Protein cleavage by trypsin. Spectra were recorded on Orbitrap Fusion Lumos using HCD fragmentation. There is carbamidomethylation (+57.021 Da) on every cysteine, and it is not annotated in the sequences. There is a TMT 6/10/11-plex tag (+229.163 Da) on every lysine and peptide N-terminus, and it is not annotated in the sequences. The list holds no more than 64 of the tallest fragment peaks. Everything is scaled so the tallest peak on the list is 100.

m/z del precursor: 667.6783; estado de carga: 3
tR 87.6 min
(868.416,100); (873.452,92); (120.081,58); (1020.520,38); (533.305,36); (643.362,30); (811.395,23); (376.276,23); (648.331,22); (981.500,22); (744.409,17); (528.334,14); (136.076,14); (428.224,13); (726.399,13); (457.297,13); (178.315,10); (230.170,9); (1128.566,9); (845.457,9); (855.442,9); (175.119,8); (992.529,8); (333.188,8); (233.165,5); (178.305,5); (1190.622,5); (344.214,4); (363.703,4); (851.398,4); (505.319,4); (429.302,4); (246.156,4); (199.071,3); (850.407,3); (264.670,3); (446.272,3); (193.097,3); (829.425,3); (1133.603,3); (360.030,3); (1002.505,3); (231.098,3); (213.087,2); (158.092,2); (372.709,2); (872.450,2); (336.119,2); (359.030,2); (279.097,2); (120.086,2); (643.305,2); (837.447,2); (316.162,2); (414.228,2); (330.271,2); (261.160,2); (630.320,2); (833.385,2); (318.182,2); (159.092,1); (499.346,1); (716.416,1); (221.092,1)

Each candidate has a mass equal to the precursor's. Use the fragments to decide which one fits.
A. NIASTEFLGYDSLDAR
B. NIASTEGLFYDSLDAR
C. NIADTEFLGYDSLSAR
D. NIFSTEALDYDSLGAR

C.

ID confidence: secure
Identified fragments: y8 868.416, b6 873.452, imm(F) 120.081, b7 1020.520, y5 533.305, b4 643.362, y7 811.395, y6 648.331, y9 981.500, b5 744.409, b3 528.334, imm(Y) 136.076, b5-H2O 726.399, b2 457.297, cleaved tag 230.170, y10 1128.566, a6 845.457, b6-H2O 855.442, y1 175.119, a7 992.529, y3 333.188, int. FL-CO 233.165, b9 1190.622, b1 344.214, a2 429.302, y2 246.156, y8-H2O 850.407, y4 446.272, int. GY-CO 193.097, b8 1133.603, b7-H2O 1002.505, int. TE 231.098, int. TE-H2O 213.087, y1-NH3 158.092, int. GYD 336.119, int. YD 279.097, y3-NH3 316.162, int. FL 261.160, y6-H2O 630.320, int. FLG 318.182, a5 716.416, int. GY 221.092